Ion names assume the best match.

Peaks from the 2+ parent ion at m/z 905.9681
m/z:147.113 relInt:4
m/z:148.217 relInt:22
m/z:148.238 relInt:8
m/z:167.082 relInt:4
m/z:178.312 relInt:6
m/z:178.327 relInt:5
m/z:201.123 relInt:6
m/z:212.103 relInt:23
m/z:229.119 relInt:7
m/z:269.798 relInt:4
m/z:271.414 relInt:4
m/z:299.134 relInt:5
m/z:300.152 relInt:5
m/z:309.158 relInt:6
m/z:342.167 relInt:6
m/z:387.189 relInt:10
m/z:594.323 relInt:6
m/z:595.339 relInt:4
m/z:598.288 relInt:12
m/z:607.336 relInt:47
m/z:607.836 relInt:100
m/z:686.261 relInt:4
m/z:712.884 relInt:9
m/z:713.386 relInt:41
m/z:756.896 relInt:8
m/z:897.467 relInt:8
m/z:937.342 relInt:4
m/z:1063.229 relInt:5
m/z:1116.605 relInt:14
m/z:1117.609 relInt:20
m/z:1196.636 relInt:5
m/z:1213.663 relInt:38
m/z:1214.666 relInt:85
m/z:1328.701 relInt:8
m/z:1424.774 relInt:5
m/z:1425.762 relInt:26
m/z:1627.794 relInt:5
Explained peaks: 607.336 (y11++); 1213.663 (y11); 1116.605 (y10); 598.288 (b6); 387.189 (b4); 712.884 (y13++); 897.467 (precursor-NH3++); 229.119 (b2); 309.158 (internal-PNP); 594.323 (y5); 201.123 (a2); 1424.774 (y13); 299.134 (internal-SPN); 300.152 (b3); 1196.636 (y11-NH3); 147.113 (y1)
Proposed peptide: IDASPNPPNPTLYQGVK
P(correct): 0.90
Close rivals: nothing close
Matched intensity: 32%; Bond coverage: 7 of 16; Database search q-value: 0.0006; Protein match: Serine/threonine-protein phosphatase (FGENESH: predicted gene_8.454, A0A0K3CIF2); Measured neutral mass: 1809.922 Da

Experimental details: Organisms in this study: Yarrowia lipolytica and Rhodotorula toruloides. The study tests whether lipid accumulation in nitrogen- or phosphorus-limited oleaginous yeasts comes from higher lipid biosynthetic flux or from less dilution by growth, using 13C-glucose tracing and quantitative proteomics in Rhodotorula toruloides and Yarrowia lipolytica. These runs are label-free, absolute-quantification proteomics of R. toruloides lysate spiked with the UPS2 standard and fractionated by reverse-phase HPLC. Experimental condition: strain: IFO0880; material: cells; method: label-free data-dependent acquisition, Orbitrap Fusion Lumos. The sample was digested using trypsin. Fragment ions were generated by HCD.